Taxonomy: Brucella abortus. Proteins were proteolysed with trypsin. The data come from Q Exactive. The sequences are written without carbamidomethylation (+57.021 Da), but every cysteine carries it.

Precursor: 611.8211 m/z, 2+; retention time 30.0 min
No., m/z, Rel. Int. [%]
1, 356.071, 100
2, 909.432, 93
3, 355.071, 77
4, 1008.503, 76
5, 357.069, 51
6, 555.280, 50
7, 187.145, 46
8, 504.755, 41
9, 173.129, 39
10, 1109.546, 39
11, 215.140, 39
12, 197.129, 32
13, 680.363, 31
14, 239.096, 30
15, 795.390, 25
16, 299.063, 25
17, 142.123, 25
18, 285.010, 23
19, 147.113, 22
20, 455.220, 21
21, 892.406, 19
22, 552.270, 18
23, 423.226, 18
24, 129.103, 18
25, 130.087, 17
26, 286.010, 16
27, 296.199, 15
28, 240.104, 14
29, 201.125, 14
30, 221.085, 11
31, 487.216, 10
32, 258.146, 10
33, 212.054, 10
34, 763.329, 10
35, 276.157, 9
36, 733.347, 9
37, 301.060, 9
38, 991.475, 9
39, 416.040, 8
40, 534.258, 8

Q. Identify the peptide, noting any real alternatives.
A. ITVNDKEFEK
P(correct): 99%

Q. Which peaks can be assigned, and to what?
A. y1-18 (129.103), y1-17 (130.087), y1 (147.113), int(TV-28) (173.129), a2 (187.145), b2-18 (197.129), int(TV) (201.125), b2 (215.140), y2-18 (258.146), y2 (276.157), b3-18 (296.199), y3 (423.226), y7^2+ (455.220), int(NDKE) (487.216), y8^2+ (504.755), y4-18 (534.258), y4 (552.270), y9^2+ (555.280), y5 (680.363), y6 (795.390), y7-17 (892.406), y7 (909.432), y8-17 (991.475), y8 (1008.503), y9 (1109.546)